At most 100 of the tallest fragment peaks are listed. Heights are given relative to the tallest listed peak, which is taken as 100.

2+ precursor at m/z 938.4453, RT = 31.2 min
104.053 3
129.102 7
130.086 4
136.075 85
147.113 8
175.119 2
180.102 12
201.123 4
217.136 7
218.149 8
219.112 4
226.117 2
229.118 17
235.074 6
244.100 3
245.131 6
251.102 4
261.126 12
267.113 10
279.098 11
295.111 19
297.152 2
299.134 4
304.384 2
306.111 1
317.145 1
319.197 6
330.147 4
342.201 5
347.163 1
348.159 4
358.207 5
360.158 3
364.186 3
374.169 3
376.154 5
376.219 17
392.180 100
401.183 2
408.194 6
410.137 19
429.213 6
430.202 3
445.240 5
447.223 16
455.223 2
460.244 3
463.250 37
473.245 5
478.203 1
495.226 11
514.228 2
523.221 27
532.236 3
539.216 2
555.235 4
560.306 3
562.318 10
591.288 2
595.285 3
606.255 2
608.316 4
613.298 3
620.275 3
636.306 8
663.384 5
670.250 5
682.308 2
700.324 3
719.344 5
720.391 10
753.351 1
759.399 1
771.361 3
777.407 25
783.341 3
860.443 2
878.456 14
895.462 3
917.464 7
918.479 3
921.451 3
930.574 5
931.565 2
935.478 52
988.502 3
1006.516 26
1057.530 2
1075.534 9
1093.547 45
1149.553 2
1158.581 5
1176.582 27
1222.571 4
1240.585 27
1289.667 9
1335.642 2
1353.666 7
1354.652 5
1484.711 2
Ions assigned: y1 +K = 147.113, y2 +A = 218.149, y3 +T = 319.197, y4 +G = 376.219, y5 +S = 463.250, y6 +V = 562.318, y8 +GT = 720.391, y9 +G = 777.407, y10 +T = 878.456, y11 +G = 935.478, y12 +A = 1006.516, y13 +S = 1093.547, y14 +M[Oxidation] = 1240.585, y15 +I = 1353.666, y16 +M = 1484.711, b2 +LD = 229.118, b3 +Y = 392.180, b4 +M = 523.221, b5 +I = 636.306, b6 +M[Oxidation] = 783.341, y1-H2O = 129.102, y1-NH3 = 130.086, y4-H2O = 358.207, y5-H2O = 445.240, y9-H2O = 759.399, y10-H2O = 860.443, y11-H2O = 917.464, y12-H2O = 988.502, y13-H2O = 1075.534, y14-CH4SO = 1176.582, y14-H2O = 1222.571, y15-CH4SO = 1289.667, b3-H2O = 374.169, b6-CH4SO = 719.344, a2 = 201.123, a3 = 364.186, a4 = 495.226, internal MI-CO = 217.136, internal M[Oxidation]S = 235.074, internal MI = 245.131, internal DY-CO = 251.102, internal IM[Oxidation] = 261.126, internal DY = 279.098, internal YM = 295.111, internal M[Oxidation]SA = 306.111, internal SAGT = 317.145, internal IM[Oxidation]S-H2O = 330.147, internal IM[Oxidation]S = 348.159, internal YMI = 408.194, internal DYM = 410.137, Imm-M = 104.053, Imm-Y = 136.075
Proposed peptides: {"LDYMIM[Oxidation]SAGTGGTVSGTAK": "high, 99%"}
Elemental formula: C78H130N20O29S2 | Theoretical neutral mass: 1874.8754 Da | Precursor error: +0.3 ppm | Explained intensity: 81% | Cleavages seen: 16 of 18 | Measured neutral mass: 1874.876 Da | Residues whose order the peaks leave open: L1-D2, G12-T13

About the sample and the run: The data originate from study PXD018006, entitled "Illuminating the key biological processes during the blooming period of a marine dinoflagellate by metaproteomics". Organism(s): Prorocentrum donghaiense. Recorded for this sample: material: cells (field phytoplankton); setting: coastal sea, dinoflagellate bloom area; extract: tryptic peptides, high-pH reversed-phase fraction. Digested with trypsin. Instrument = Q Exactive HF; fragmentation = HCD.